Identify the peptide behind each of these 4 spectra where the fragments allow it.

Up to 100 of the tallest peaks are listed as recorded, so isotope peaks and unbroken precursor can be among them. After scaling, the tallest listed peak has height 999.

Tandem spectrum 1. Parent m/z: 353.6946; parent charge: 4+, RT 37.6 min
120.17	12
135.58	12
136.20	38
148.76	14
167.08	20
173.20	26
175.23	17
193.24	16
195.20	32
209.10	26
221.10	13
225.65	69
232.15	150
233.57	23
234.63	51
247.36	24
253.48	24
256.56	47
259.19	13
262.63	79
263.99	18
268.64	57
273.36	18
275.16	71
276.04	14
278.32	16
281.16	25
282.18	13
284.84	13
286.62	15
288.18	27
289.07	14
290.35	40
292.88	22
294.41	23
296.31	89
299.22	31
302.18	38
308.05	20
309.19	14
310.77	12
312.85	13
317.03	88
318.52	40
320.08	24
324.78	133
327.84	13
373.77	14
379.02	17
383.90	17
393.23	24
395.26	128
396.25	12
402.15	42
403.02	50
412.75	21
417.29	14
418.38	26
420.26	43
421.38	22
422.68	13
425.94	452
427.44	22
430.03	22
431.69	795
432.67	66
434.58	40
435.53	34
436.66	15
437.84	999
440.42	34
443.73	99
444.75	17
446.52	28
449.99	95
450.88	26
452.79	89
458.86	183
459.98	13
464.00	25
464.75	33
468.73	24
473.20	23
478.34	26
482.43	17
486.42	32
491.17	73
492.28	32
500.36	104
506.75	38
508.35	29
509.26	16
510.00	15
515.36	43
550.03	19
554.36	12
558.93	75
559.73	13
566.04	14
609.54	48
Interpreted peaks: none
Possible identities: unknown

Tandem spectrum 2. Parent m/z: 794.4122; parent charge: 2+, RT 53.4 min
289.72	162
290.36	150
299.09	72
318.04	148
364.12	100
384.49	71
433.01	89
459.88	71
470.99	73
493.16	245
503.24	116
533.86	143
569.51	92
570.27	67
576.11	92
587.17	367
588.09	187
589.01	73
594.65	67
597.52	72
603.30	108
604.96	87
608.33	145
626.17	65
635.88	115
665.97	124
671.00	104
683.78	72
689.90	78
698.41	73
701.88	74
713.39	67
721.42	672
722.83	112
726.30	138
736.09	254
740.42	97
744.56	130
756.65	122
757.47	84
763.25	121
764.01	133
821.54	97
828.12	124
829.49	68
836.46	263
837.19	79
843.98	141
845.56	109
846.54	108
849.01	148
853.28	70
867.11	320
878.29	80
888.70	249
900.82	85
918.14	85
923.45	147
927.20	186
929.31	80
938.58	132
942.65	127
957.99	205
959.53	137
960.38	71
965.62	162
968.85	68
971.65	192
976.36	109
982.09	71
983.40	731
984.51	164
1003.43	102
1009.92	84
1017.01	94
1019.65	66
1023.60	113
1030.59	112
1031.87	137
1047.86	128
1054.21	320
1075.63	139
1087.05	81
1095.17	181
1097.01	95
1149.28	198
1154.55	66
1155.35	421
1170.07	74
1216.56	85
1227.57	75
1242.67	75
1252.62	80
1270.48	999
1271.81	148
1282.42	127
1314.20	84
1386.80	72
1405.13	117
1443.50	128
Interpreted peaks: [(318.04, "b2"), (433.01, "b3"), (493.16, "y4"), (587.17, "b5-H2O"), (588.09, "b5-H2O isotope"), (608.33, "y5"), (635.88, "y11++"), (721.42, "y6"), (836.46, "y7"), (867.11, "b7"), (983.40, "y8"), (984.51, "y8 isotope"), (1054.21, "y9"), (1095.17, "b9"), (1155.35, "y10"), (1252.62, "y11-H2O"), (1270.48, "y11")]
Possible identities: {"[Carbamidomethyl]-FLDTAFDLDAFKK": "65%"}

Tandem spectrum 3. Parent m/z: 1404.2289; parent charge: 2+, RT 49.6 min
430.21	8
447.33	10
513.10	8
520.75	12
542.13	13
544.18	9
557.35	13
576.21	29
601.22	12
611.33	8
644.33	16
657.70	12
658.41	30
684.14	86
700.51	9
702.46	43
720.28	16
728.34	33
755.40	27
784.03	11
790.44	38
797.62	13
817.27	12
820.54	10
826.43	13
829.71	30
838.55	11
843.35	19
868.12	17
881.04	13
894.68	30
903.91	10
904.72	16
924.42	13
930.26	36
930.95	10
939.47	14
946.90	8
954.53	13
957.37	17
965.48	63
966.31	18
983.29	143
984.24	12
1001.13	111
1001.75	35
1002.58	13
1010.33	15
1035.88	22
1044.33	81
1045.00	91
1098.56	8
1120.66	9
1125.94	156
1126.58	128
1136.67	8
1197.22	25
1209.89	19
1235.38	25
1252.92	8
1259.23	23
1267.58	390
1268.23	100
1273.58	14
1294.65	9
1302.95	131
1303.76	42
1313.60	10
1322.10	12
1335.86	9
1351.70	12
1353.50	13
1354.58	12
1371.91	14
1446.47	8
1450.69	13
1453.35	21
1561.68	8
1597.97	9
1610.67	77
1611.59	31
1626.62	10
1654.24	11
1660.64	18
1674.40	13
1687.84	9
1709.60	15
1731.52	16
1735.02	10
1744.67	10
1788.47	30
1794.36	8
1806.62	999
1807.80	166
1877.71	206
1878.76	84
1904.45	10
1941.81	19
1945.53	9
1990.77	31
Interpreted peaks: [(576.21, "y5"), (790.44, "y7"), (894.68, "y18-H2O++"), (930.26, "b9"), (983.29, "b10-H2O"), (984.24, "b10-H2O isotope"), (1001.13, "b10"), (1045.00, "y21++"), (1125.94, "y22++"), (1197.22, "b12"), (1267.58, "y25++"), (1302.95, "y26++"), (1610.67, "y16"), (1611.59, "y16 isotope"), (1806.62, "y18"), (1807.80, "y18 isotope"), (1877.71, "y19"), (1878.76, "y19 isotope"), (1990.77, "y20")]
Possible identities: {"TTAPSVYPLAPVC[Propionamide]GGTTGSSVTLGC[Carbamidomethyl]LVK": "35%"}

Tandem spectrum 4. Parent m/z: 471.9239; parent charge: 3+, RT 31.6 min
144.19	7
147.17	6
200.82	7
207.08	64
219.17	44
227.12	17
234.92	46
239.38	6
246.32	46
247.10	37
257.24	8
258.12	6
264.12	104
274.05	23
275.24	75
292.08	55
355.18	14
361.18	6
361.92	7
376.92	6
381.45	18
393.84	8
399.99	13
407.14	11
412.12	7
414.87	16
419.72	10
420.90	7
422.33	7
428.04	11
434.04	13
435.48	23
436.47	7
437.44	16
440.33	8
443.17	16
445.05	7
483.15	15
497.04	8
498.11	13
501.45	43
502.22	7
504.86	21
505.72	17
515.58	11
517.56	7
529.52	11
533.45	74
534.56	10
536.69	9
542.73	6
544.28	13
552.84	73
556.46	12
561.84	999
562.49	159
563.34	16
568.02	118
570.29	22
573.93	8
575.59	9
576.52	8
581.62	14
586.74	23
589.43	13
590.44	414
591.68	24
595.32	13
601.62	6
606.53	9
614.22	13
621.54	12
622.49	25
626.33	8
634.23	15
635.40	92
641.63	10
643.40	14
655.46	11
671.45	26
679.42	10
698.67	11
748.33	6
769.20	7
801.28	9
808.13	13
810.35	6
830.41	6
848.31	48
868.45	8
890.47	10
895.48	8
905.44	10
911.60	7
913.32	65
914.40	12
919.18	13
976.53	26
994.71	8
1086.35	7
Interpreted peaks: [(264.12, "a2"), (274.05, "b2-H2O"), (275.24, "y2"), (292.08, "b2"), (501.45, "y4"), (504.86, "y9++"), (533.45, "y10++"), (552.84, "y11-H2O++"), (561.84, "y11++"), (570.29, "b11++"), (635.40, "y12++"), (671.45, "y6"), (913.32, "b9"), (914.40, "b9 isotope")]
Possible identities: {"[Carbamidomethyl]-SFGGVTHGLPEKK": "30%", "SFGGVTH[Carbamidomethyl]GLPEKK": "25%"}

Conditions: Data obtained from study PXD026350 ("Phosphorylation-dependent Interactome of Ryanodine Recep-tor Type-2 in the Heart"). Sample source (organism): Mus musculus. Conditions of this sample: material: heart ventricle lysate. Digestion of the proteins employed trypsin. Measured on LTQ Orbitrap Discovery (CID). The fragment scans are low resolution (about ±0.5 m/z).